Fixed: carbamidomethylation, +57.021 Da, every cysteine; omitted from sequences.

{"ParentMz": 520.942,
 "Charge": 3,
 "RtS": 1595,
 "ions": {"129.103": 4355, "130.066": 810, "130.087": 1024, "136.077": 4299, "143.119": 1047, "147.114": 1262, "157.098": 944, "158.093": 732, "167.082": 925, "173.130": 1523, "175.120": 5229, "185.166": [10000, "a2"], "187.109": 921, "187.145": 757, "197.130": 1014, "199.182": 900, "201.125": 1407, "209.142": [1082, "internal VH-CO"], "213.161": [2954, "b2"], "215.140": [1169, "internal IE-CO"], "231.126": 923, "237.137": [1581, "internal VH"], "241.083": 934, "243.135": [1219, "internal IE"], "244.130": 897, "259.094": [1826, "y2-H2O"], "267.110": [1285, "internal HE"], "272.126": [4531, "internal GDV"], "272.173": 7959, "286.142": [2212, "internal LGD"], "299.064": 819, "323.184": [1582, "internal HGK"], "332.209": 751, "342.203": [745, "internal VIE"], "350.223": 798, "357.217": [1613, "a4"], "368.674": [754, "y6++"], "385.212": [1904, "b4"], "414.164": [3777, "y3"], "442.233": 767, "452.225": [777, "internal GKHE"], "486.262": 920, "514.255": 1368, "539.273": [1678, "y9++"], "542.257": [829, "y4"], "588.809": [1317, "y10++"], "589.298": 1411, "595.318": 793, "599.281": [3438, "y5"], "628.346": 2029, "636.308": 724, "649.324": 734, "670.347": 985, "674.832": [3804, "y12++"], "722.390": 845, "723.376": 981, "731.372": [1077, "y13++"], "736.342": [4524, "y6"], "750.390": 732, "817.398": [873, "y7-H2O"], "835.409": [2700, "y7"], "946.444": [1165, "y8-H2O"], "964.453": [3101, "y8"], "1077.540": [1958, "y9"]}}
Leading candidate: VLGDVIEVHGKHEE
Reliability: 99%
Close rivals: none
Modified residues: none | Molecular formula: C68H109N19O23 | Matched intensity: 55% | Bonds covered: 10 of 13 | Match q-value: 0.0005 | Source protein: Alpha-crystallin B chain (CRYAB, P02511) | Protein positions: 93-106 | Protein's organism: Homo sapiens | Neutral mass: 1559.804 Da

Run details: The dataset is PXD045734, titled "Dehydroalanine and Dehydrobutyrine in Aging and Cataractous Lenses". Sample organism: Homo sapiens. Recorded for this sample: material: lens fiber cells; extract: urea-insoluble fraction. The protease here was trypsin. Acquired on Q Exactive with HCD.